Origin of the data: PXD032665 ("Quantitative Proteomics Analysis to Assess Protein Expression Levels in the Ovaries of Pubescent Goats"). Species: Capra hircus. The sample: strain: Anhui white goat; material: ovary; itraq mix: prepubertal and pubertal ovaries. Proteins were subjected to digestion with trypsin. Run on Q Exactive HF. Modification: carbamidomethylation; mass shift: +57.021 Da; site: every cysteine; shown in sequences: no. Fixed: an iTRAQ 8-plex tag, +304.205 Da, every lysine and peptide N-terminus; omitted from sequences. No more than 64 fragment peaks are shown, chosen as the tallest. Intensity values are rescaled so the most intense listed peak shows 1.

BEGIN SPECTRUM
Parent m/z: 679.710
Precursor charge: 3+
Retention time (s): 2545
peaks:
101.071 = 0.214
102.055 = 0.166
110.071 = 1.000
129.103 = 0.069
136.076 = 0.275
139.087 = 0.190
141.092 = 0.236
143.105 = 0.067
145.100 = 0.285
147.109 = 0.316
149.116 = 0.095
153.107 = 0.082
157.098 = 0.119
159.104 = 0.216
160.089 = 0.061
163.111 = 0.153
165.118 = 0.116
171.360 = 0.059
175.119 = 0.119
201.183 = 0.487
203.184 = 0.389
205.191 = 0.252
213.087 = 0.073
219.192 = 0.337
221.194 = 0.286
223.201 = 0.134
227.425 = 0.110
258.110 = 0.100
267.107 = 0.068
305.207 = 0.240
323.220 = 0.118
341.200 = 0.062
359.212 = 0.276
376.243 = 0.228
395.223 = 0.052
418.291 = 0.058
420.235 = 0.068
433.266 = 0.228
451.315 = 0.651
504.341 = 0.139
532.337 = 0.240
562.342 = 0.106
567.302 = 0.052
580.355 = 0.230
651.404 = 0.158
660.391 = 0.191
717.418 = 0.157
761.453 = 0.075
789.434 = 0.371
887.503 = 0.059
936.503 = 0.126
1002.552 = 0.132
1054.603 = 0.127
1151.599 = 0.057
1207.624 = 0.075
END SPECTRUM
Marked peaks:
y1 +K: 451.315
y2 +E: 580.355
y3 +H: 717.418
y3(2+): 359.212
y5 +GL: 887.503
y6 +D: 1002.552
b1 +A: 376.243
b2 +G: 433.266
b3 +V: 532.337
b4 +Q: 660.391
b5 +E: 789.434
b6 +F: 936.503
b9 +VDG: 1207.624
y2-H2O: 562.342
a3: 504.341
int. GV-CO: 129.103
int. GV: 157.098
int. HE: 267.107
Imm-Q: 101.071
Imm-E: 102.055
Imm-H: 110.071
Sequence: AGVQEFVDGLHEK
How sure: 0.99
Modifications: only the fixed ones
Molecular formula: C77[13C]14H145N23[15N]2O27
Calculated mass: 2036.1152 Da
Explained intensity: 47%
Bond coverage: 12 of 12
Measured neutral mass: 2036.108 Da
Order taken from the database: none